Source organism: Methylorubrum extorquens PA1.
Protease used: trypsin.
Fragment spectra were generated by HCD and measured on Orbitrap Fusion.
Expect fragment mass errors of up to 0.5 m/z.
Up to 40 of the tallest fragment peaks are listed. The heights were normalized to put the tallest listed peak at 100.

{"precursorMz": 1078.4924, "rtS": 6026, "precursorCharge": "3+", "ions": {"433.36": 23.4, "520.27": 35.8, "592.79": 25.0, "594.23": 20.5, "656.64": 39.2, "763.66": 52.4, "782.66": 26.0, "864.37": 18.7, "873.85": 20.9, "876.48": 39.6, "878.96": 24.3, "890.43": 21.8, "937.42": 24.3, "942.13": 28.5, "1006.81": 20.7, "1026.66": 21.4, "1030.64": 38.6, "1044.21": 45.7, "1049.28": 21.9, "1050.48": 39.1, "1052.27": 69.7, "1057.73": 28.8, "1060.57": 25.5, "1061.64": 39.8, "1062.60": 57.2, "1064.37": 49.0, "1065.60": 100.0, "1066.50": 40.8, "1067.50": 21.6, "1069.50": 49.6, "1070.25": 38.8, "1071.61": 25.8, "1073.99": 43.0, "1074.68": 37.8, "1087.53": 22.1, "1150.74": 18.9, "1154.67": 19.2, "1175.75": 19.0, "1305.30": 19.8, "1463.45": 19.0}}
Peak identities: [(433.36, "y(3)"), (520.27, "y(4)"), (763.66, "y(6)"), (876.48, "y(7)"), (1062.60, "y(8)"), (782.66, "b(7)"), (656.64, "b(12)(2+)")]
Leading candidate: ELHSVTDEAN[+0.9840]DVSTTSLLEEWIDQSEER (weak)